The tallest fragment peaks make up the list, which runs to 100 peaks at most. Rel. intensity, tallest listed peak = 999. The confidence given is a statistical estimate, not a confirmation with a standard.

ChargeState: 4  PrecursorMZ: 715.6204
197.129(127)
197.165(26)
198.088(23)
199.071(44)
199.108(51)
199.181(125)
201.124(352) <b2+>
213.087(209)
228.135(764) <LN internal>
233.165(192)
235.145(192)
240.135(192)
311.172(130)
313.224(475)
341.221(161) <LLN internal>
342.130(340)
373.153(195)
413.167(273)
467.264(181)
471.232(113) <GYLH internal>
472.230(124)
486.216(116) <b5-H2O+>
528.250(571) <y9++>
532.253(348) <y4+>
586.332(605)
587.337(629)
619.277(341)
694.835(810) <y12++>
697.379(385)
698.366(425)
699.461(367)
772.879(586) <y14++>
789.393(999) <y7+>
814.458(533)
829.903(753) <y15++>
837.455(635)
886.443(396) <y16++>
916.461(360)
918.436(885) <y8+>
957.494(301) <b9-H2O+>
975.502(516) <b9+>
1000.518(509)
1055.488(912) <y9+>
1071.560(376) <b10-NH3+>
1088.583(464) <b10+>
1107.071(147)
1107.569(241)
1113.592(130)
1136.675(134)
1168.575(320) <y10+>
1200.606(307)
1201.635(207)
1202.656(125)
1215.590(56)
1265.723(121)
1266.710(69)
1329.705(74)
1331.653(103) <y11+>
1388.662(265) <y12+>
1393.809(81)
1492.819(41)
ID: LSDSTLKETLLNGVGYLHEGLSPMER (0.99)
Chemical formula: C124H203N33O42S | Cleavages seen: 12 of 25 | Precursor neutral mass: 2858.452 Da

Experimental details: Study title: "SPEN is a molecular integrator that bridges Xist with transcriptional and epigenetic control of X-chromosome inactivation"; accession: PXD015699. Derived from Mus musculus. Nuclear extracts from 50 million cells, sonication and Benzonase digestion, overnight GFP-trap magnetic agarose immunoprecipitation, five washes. Conditions of this sample: material: nuclear extract; extract: GFP-trap immunoprecipitate. Digestion: trypsin. The fragmentation method was HCD, and the measurements were made on Q Exactive HF-X.